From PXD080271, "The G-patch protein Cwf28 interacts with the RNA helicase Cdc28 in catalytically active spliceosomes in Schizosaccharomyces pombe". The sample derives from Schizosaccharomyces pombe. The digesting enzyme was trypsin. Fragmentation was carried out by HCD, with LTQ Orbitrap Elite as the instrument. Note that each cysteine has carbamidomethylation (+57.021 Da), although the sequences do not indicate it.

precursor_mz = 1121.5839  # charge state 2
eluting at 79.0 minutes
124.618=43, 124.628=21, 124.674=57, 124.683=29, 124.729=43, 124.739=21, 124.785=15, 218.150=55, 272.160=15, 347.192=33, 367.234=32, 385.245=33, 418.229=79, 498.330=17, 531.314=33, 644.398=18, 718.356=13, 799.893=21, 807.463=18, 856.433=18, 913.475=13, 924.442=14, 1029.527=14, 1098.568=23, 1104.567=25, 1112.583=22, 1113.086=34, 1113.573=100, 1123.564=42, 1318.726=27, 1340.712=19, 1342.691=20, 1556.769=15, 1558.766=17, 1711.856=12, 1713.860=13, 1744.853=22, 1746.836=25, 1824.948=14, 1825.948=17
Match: AISLLGMSEPSVVEYLIAEAK plus a sodium ion in place of a proton (+21.982 Da), site not determined
Posterior probability: 90%
Protein match: Pre-mRNA-splicing factor ATP-dependent RNA helicase-like protein cdc28 (cdc28, Q10752) | Protein positions: 11-31 | Taxon: Schizosaccharomyces pombe | Observed mass: 2241.153 Da
Ion assignments:
124.618=43 (none), 124.628=21 (none), 124.674=57 (none), 124.683=29 (none), 124.729=43 (none), 124.739=21 (none), 124.785=15 (none), 218.150=55 (y_2), 272.160=15 (b_3), 347.192=33 (y_3), 367.234=32 (b_4-H2O), 385.245=33 (b_4), 418.229=79 (y_4), 498.330=17 (b_5), 531.314=33 (y_5), 644.398=18 (y_6), 718.356=13 (none), 799.893=21 (none), 807.463=18 (y_7), 856.433=18 (none), 913.475=13 (none), 924.442=14 (b_9), 1029.527=14 (y_19^2+), 1098.568=23 (none), 1104.567=25 (none), 1112.583=22 (p-H2O^2+), 1113.086=34 (p-H2O^2+ iso1), 1113.573=100 (none), 1123.564=42 (none), 1318.726=27 (y_12), 1340.712=19 (none), 1342.691=20 (none), 1556.769=15 (y_14), 1558.766=17 (none), 1711.856=12 (b_16), 1713.860=13 (none), 1744.853=22 (y_16), 1746.836=25 (none), 1824.948=14 (b_17), 1825.948=17 (b_17 iso1)